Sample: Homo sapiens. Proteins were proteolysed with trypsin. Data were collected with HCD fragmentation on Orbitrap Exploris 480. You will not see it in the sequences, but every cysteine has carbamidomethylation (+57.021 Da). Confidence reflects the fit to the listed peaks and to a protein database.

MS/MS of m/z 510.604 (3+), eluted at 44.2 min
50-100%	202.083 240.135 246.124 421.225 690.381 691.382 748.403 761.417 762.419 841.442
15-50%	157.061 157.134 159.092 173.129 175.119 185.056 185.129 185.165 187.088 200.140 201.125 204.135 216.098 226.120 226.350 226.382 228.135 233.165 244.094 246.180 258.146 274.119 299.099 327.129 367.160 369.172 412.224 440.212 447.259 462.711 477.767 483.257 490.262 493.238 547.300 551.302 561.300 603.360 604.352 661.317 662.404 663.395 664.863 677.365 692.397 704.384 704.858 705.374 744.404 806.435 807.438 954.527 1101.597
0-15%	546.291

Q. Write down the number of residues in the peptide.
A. It contains 13 residues.

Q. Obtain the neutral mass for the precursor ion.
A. Evaluating 3 × (m/z − 1.00728) gives 1528.790 Da.

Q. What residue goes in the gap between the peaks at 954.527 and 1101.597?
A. It works out to 147.070, which fits phenylalanine (F) (residue mass 147.068).

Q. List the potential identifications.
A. SNNIFLHEDLTVK
Reliability: 99%

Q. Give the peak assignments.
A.
246.18,y2 +VK
704.38,y6
841.44,y7 +H
421.23,y7²⁺
954.53,y8 +L
477.77,y8²⁺
1101.60,y9 +F
551.30,y9²⁺
664.86,y11²⁺ +NI
202.08,b2 +SN
412.22,y7-H2O²⁺
185.06,b2-NH3
299.10,b3-NH3

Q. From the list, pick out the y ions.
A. y2, y6, y7, y8, y9 and y11.

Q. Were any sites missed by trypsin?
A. None were missed.